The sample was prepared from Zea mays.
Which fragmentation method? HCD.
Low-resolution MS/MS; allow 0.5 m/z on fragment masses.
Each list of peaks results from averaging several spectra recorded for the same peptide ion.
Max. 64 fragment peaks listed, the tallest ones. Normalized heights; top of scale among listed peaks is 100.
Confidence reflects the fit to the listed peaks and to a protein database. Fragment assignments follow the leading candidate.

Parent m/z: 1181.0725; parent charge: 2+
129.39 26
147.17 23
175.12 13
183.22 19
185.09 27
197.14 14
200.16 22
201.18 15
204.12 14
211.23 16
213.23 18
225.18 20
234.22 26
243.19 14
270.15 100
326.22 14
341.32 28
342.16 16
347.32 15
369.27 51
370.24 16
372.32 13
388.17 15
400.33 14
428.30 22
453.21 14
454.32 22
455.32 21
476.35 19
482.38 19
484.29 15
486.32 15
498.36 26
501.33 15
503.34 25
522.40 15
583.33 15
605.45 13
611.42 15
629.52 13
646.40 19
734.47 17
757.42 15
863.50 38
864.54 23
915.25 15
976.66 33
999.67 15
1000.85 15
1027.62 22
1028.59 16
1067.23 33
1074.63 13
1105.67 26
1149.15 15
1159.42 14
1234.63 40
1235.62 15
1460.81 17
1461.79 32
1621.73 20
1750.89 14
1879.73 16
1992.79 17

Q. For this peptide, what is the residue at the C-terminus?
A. Lysine, symbol K.

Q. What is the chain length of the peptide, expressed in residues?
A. A total of 20 residues.

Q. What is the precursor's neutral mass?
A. A neutral mass of 2360.130 Da follows from (m/z − 1.00728) × 2.

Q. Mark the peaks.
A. 147.17 is y1 +K; 234.22 is y2 +S; 347.32 is y3 +I; 476.35 is y4 +E; 605.45 is y5 +E; 734.47 is y6 +E; 863.50 is y7 +E; 976.66 is y8 +I; 1105.67 is y9 +E; 1234.63 is y10 +E; 1461.79 is y12 +NL; 1621.73 is y13 +C[+57.0215]; 1750.89 is y14 +E; 270.15 is b3 +GVI; 369.27 is b4 +V; 482.38 is b5 +L; 611.42 is b6 +E; 341.32 is a4; 454.32 is a5; 370.24 is b4 isotope; 864.54 is y7 isotope; 1235.62 is y10 isotope

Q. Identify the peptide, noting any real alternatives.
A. GVIVLEEC[+57.0215]NLEEIEEEEISK
Match confidence: 0.99